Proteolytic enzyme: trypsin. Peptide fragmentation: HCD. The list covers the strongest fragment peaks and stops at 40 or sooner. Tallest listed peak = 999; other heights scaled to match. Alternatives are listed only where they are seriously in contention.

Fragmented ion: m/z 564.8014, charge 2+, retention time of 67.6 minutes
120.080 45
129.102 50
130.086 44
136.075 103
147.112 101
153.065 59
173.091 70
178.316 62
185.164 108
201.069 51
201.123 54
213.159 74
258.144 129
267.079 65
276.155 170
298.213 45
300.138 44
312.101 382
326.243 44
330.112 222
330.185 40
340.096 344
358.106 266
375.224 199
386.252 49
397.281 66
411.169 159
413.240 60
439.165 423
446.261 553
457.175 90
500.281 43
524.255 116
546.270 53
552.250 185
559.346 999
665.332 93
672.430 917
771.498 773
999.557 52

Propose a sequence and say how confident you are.
EC(nem)VILAVEK (almost certain, 99%)

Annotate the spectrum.
| m/z | ion |
|---|---|
| 129.10 | y1-H2O |
| 130.09 | y1-NH3 |
| 147.11 | y1 |
| 185.16 | int. VI-CO |
| 213.16 | int. VI |
| 258.14 | y2-H2O |
| 276.16 | y2 |
| 298.21 | int. ILA |
| 326.24 | int. VIL |
| 330.11 | a2 |
| 340.10 | b2-H2O |
| 358.11 | b2 |
| 375.22 | y3 |
| 386.25 | y7²⁺ |
| 397.28 | int. VILA |
| 413.24 | int. LAVE |
| 439.17 | b3-H2O |
| 446.26 | y4 |
| 457.18 | b3 |
| 500.28 | y8²⁺ |
| 552.25 | b4-H2O |
| 559.35 | y5 |
| 665.33 | b5-H2O |
| 672.43 | y6 |
| 771.50 | y7 |
| 999.56 | y8 |

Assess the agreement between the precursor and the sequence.
The error is -1.2 ppm relative to the theoretical m/z of 564.8021.

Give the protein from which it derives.
BY PROTMAP: gi|472583753|gb|EMS21377.1| 20S proteasome subunit alpha 4 [Rhodosporidium toruloides NP11] gi|647402171|emb|CDR48451.1| RHTO0S18e00342g1_1 [Rhodosporidium toruloides] (FGENESH: predicted gene_4.118, A0A0K3CH20, Rhodotorula toruloides), residues 40 to 48.